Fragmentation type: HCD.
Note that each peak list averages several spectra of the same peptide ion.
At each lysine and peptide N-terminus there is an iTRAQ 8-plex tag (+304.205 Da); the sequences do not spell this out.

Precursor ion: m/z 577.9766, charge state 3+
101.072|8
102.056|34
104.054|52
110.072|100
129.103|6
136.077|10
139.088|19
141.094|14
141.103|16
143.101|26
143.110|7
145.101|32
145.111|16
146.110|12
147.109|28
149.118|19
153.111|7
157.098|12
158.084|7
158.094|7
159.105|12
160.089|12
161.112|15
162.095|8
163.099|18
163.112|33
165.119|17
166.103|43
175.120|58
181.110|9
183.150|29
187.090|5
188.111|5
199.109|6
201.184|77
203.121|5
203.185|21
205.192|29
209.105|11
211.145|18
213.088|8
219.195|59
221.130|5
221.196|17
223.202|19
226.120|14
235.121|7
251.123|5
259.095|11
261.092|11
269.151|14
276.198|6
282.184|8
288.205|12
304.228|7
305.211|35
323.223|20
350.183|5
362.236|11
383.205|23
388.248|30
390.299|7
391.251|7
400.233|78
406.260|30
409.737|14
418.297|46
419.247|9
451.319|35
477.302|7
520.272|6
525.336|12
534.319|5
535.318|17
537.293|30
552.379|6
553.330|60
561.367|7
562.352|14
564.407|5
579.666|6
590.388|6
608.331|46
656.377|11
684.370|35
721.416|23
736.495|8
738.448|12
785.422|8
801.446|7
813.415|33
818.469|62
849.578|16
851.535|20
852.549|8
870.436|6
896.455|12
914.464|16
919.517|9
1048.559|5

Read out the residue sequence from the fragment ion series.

The precursor sits at m/z 577.9766 with charge 3+, so the neutral mass is 1730.908 Da.

y series | from C-terminus | start H2O + H+ (19.018):
y1 175.120: +156.102 = R
y3 400.233: +225.113 = a gap (could be P + Q, in either order)
y4 537.293: +137.060 = H
y5 608.331: +71.038 = A
y6 721.416: +113.085 = L/I
y7 818.469: +97.053 = P
y8 919.517: +101.048 = T
y9 1048.559: +129.042 = E
Remaining mass between the last y ion and MH+: 683.36 = a gap, not read here

b ladder, read from the N-terminal end, beginning with a proton (1.007):
b1 406.260: +405.253 = T with the terminal +304.21
b2 553.330: +147.070 = F
b3 684.370: +131.040 = M
b4 813.415: +129.045 = E
b5 914.464: +101.049 = T

Reading, N- to C-terminus: TFMETPLAH[225.113 Da]R (unresolved stretches are given as masses). Leu and Ile weigh the same, so both are written L.

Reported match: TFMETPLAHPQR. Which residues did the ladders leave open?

225.113 = PQ (calculated 225.111)
The whole peptide comes to 1730.908 Da, against 1730.908 measured.

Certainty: secure, 99%
Peak identities: 101.072 imm Q, 102.056 imm E, 104.054 imm M, 110.072 imm H, 158.094 y1-NH3, 175.120 y1, 269.151 y4++, 282.184 int PLA, 305.211 intact tag, 383.205 y3-NH3, 400.233 y3, 406.260 b1, 409.737 y7++, 419.247 int PLAH, 525.336 a2, 535.318 b2-H2O, 537.293 y4, 553.330 b2, 608.331 y5, 656.377 a3, 684.370 b3, 721.416 y6, 785.422 a4, 801.446 y7-NH3, 813.415 b4, 818.469 y7, 896.455 b5-H2O, 914.464 b5, 919.517 y8, 1048.559 y9